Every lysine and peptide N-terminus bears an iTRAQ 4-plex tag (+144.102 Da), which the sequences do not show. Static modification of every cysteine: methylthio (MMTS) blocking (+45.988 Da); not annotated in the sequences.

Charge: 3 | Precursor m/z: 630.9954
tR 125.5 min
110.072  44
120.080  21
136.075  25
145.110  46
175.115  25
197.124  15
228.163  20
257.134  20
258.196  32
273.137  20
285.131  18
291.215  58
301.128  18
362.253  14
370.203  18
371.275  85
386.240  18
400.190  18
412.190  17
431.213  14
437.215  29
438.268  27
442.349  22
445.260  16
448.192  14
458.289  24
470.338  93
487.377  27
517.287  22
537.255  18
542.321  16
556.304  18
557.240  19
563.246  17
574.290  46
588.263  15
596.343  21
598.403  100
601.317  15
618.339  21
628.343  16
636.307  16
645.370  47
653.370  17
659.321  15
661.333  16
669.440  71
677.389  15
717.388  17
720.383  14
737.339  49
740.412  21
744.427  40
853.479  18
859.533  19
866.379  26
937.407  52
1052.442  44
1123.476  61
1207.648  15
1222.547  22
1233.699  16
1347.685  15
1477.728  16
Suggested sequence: ILVQAVADAEYHFDR
Probability: 99%
Chemical formula: C83[13C]3H131N22[15N]O25 | Matched intensity: 49% | Cleavages seen: 11 of 14 | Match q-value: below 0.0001 | Protein match: Probable cytosol aminopeptidase (pepA, B5EKZ2) | Precursor neutral mass: 1889.964 Da | Residues whose order the peaks leave open: Y11-H12, F13-R15
Interpreted peaks:
110.072  44 = Imm-H
120.080  21 = Imm-F
136.075  25 = Imm-Y
145.110  46 = intact tag
175.115  25 = ?
197.124  15 = ?
228.163  20 = ?
257.134  20 = ?
258.196  32 = b1+
273.137  20 = int YH-CO
285.131  18 = ?
291.215  58 = ?
301.128  18 = int YH
362.253  14 = ?
370.203  18 = ?
371.275  85 = b2+
386.240  18 = ?
400.190  18 = ?
412.190  17 = ?
431.213  14 = ?
437.215  29 = y3+
438.268  27 = ?
442.349  22 = a3+
445.260  16 = ?
448.192  14 = ?
458.289  24 = ?
470.338  93 = b3+
487.377  27 = ?
517.287  22 = ?
537.255  18 = ?
542.321  16 = ?
556.304  18 = ?
557.240  19 = y4-NH3+
563.246  17 = ?
574.290  46 = ?
588.263  15 = ?
596.343  21 = ?
598.403  100 = b4+
601.317  15 = ?
618.339  21 = ?
628.343  16 = ?
636.307  16 = ?
645.370  47 = ?
653.370  17 = ?
659.321  15 = ?
661.333  16 = ?
669.440  71 = b5+
677.389  15 = ?
717.388  17 = ?
720.383  14 = ?
737.339  49 = y5+
740.412  21 = ?
744.427  40 = ?
853.479  18 = ?
859.533  19 = ?
866.379  26 = y6+
937.407  52 = y7+
1052.442  44 = y8+
1123.476  61 = y9+
1207.648  15 = ?
1222.547  22 = y10+
1233.699  16 = ?
1347.685  15 = ?
1477.728  16 = ?

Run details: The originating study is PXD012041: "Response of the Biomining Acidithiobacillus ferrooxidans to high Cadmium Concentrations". Taxon: Acidithiobacillus ferrooxidans ATCC 53993. The sample: strain: ATCC 53993; material: cells; itraq mix: control (114), adapted to 100 mM CdSO4 (115), 60 min shock in 75 mM CdSO4 (116). Proteins were digested with trypsin. The instrument used was TripleTOF 5600.